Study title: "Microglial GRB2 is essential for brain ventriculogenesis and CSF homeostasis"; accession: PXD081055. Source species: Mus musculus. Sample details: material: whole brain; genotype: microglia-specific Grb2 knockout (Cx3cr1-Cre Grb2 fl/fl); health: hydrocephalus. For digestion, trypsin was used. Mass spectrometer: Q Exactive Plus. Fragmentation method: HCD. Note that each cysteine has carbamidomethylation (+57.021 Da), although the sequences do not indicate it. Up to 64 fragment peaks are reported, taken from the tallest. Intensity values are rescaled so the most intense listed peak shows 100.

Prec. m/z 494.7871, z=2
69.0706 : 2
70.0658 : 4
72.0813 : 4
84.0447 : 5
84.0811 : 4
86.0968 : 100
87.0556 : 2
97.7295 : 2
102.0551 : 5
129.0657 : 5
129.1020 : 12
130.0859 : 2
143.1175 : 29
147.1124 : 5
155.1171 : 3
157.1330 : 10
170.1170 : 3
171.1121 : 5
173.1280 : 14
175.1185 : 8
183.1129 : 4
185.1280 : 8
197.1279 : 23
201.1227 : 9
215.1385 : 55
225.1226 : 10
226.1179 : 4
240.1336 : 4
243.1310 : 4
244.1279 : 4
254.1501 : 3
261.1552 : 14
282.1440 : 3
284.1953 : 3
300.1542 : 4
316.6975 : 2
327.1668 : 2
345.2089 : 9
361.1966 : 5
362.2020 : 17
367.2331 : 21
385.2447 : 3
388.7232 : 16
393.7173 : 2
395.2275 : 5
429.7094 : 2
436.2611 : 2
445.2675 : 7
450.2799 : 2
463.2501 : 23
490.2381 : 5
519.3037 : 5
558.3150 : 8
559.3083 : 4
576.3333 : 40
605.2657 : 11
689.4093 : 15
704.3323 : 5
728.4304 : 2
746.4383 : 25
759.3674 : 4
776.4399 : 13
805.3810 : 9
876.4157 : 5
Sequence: EIGILTTNK
Assignment confidence: 0.99
Modifications: none
Chemical formula: C43H77N11O15
Monoisotopic mass: 987.5601 Da
Mass error: -0.4 ppm
Share of listed intensity explained: 61%
Observed mass: 987.560 Da
Fragment assignments:
69.0706 : 2 "?"
70.0658 : 4 "?"
72.0813 : 4 "?"
84.0447 : 5 "immonium E-18"
84.0811 : 4 "immonium K-17"
86.0968 : 100 "immonium L/I"
87.0556 : 2 "immonium N"
97.7295 : 2 "?"
102.0551 : 5 "a1"
129.0657 : 5 "?"
129.1020 : 12 "y1-18"
130.0859 : 2 "y1-17"
143.1175 : 29 "internal IG-28"
147.1124 : 5 "y1"
155.1171 : 3 "?"
157.1330 : 10 "?"
170.1170 : 3 "?"
171.1121 : 5 "internal IG"
173.1280 : 14 "?"
175.1185 : 8 "?"
183.1129 : 4 "?"
185.1280 : 8 "?"
197.1279 : 23 "?"
201.1227 : 9 "?"
215.1385 : 55 "a2"
225.1226 : 10 "b2-18"
226.1179 : 4 "?"
240.1336 : 4 "?"
243.1310 : 4 "b2"
244.1279 : 4 "y2-17"
254.1501 : 3 "?"
261.1552 : 14 "y2"
282.1440 : 3 "b3-18"
284.1953 : 3 "internal IGI"
300.1542 : 4 "b3"
316.6975 : 2 "?"
327.1668 : 2 "?"
345.2089 : 9 "y6^2"
361.1966 : 5 "?"
362.2020 : 17 "y3"
367.2331 : 21 "?"
385.2447 : 3 "internal GILT"
388.7232 : 16 "?"
393.7173 : 2 "?"
395.2275 : 5 "b4-18"
429.7094 : 2 "?"
436.2611 : 2 "?"
445.2675 : 7 "?"
450.2799 : 2 "?"
463.2501 : 23 "y4"
490.2381 : 5 "?"
519.3037 : 5 "?"
558.3150 : 8 "?"
559.3083 : 4 "y5-17"
576.3333 : 40 "y5"
605.2657 : 11 "?"
689.4093 : 15 "?"
704.3323 : 5 "?"
728.4304 : 2 "?"
746.4383 : 25 "y7"
759.3674 : 4 "?"
776.4399 : 13 "?"
805.3810 : 9 "?"
876.4157 : 5 "?"